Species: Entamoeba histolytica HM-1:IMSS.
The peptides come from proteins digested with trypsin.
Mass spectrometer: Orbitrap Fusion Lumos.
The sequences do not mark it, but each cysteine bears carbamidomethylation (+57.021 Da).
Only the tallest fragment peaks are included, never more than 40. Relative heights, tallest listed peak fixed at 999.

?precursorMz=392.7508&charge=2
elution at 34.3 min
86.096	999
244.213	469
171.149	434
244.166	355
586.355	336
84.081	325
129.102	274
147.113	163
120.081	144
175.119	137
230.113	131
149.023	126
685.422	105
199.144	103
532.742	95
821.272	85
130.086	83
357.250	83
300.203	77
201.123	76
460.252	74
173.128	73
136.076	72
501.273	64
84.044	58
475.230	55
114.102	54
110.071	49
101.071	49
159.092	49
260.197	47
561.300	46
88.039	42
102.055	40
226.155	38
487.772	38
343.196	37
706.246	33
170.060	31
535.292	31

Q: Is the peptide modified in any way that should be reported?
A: The answer is no.

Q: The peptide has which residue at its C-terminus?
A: Residue: lysine (K).

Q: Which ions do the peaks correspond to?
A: 84.04 imm. Q-NH3; 84.08 imm. K-NH3; 86.10 imm. L/I; 101.07 imm. Q; 129.10 y(1)-H2O; 130.09 y(1)-NH3; 147.11 y(1); 171.15 a(2); 173.13 internal VT-CO; 199.14 b(2); 201.12 internal VT; 226.16 y(2)-H2O; 230.11 internal TQ; 244.17 y(2); 343.20 internal TQL; 357.25 y(3); 586.36 y(5); 685.42 y(6)

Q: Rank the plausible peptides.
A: VVTQLPK
Confidence: 0.99
Close rivals: none found

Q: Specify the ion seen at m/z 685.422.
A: Peak m/z 685.422 -> y(6): the last 6 residues (VTQLPK), charge 1+.

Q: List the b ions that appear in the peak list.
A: b2.

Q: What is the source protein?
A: Uncharacterized protein (EHI_135090, C4M0Z5), residues 62 to 68.